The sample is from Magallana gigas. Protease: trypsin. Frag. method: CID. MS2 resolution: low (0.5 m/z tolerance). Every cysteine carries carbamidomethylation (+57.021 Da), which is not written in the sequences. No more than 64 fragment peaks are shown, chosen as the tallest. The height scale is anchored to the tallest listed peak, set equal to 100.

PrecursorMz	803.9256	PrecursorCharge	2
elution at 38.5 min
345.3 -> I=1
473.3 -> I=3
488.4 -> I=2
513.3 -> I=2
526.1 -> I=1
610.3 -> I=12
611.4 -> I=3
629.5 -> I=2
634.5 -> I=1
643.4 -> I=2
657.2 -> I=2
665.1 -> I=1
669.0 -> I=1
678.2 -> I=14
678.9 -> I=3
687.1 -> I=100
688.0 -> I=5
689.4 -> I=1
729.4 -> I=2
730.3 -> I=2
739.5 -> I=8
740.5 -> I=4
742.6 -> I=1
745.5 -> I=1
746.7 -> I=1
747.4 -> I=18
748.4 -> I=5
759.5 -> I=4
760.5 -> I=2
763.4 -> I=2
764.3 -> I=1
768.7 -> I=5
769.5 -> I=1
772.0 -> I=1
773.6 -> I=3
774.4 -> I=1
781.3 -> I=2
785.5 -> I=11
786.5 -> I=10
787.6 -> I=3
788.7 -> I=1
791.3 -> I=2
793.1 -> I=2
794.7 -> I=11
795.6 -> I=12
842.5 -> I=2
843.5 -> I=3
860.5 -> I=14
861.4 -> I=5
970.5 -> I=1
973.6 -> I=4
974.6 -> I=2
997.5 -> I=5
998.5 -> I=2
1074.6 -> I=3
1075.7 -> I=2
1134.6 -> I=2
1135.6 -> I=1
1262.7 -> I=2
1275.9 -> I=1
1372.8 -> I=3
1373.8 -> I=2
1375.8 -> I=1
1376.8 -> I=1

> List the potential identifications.
AYPSNTIIHHQIGR
Match confidence: 0.99
Next best: none in contention

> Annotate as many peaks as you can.
345.3 (y3), 473.3 (y4), 610.3 (y5), 747.4 (y6), 973.6 (y8), 1074.6 (y9), 1372.8 (y12), 687.1 (y12++), 768.7 (y13++), 997.5 (b9), 1134.6 (b10), 1375.8 (b12), 629.5 (y11-H2O++), 678.2 (y12-H2O++), 759.5 (y13-H2O++), 860.5 (y7 or b8), 794.7 (prec-H2O++), 611.4 (y5 isotope), 748.4 (y6 isotope), 974.6 (y8 isotope), 998.5 (b9 isotope), 1075.7 (y9 isotope), 1135.6 (b10 isotope), 1373.8 (y12 isotope), 1376.8 (b12 isotope)